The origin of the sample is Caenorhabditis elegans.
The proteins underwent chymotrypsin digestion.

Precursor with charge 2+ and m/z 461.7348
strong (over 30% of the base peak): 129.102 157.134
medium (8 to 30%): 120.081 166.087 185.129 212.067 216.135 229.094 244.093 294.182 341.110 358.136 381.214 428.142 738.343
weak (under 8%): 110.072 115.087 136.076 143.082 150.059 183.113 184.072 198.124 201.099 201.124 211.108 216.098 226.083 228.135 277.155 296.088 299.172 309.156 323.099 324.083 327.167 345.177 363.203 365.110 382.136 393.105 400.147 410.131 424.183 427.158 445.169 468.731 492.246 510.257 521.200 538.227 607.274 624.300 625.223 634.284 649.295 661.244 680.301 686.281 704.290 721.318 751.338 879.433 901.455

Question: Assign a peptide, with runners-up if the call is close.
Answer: ALNNESKF (0.99)

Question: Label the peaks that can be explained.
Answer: 120.081 immonium F, 157.134 a2, 166.087 y1, 185.129 b2, 198.124 internal SK-H2O, 201.099 internal NN-CO, 216.098 internal NE-CO, 216.135 internal SK, 226.083 internal NE-H2O, 228.135 internal LN, 229.094 internal NN, 244.093 internal NE, 277.155 y2-NH3, 294.182 y2, 299.172 b3, 327.167 internal ESK-H2O, 345.177 internal ESK, 358.136 internal NNE, 363.203 y3-H2O, 381.214 y3, 445.169 internal NNES, 492.246 y4-H2O, 510.257 y4, 607.274 y5-NH3, 624.300 y5, 721.318 y6-NH3, 738.343 y6

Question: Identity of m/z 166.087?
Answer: That peak, m/z 166.087, is y1: the last residue (F), charge 1+.

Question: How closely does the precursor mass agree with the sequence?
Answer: The expected m/z is 461.7351, making the error -0.6 ppm.

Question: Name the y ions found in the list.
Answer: y1, y2, y3, y4, y5 and y6.

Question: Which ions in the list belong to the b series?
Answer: b2 and b3.